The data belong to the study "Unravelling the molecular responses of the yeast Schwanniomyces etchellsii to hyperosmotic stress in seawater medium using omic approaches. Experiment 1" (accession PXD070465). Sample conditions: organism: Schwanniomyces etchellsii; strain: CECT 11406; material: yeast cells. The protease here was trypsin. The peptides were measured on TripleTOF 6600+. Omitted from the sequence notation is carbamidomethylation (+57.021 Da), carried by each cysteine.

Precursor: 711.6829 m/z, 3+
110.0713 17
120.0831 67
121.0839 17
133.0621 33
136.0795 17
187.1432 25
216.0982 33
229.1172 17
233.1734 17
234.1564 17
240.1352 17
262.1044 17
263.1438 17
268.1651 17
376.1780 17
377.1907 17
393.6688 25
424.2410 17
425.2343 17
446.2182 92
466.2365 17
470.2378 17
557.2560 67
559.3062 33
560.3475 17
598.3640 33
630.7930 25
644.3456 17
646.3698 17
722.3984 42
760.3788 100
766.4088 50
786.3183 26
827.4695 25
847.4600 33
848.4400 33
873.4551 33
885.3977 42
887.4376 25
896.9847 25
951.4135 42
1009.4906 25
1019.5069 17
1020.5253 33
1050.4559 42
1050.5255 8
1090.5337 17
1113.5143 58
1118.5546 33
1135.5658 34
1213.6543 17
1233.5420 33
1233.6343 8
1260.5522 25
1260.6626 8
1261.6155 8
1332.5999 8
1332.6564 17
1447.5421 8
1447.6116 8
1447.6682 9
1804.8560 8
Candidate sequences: {"PKNDTDDVLDFINSLPDSK": 0.90}
Precursor mass error: -0.2 ppm; Bond coverage: 8 of 18; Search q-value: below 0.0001; Measured neutral mass: 2132.027 Da
Ions assigned:
110.0713 17 unknown
120.0831 67 imm(F)
121.0839 17 unknown
133.0621 33 unknown
136.0795 17 unknown
187.1432 25 unknown
216.0982 33 unknown
229.1172 17 internal-LD
233.1734 17 unknown
234.1564 17 unknown
240.1352 17 unknown
262.1044 17 unknown
263.1438 17 unknown
268.1651 17 unknown
376.1780 17 unknown
377.1907 17 unknown
393.6688 25 b7²⁺
424.2410 17 unknown
425.2343 17 unknown
446.2182 92 y4
466.2365 17 unknown
470.2378 17 unknown
557.2560 67 b10²⁺
559.3062 33 y5
560.3475 17 unknown
598.3640 33 unknown
630.7930 25 b11²⁺
644.3456 17 unknown
646.3698 17 unknown
722.3984 42 unknown
760.3788 100 y7
766.4088 50 unknown
786.3183 26 b7
827.4695 25 unknown
847.4600 33 unknown
848.4400 33 unknown
873.4551 33 y8
885.3977 42 b8
887.4376 25 unknown
896.9847 25 unknown
951.4135 42 unknown
1009.4906 25 y18-H2O²⁺
1019.5069 17 unknown
1020.5253 33 y9
1050.4559 42 unknown
1050.5255 8 unknown
1090.5337 17 unknown
1113.5143 58 b10
1118.5546 33 y10-NH3
1135.5658 34 y10
1213.6543 17 unknown
1233.5420 33 unknown
1233.6343 8 unknown
1260.5522 25 b11
1260.6626 8 unknown
1261.6155 8 unknown
1332.5999 8 unknown
1332.6564 17 unknown
1447.5421 8 unknown
1447.6116 8 unknown
1447.6682 9 unknown
1804.8560 8 unknown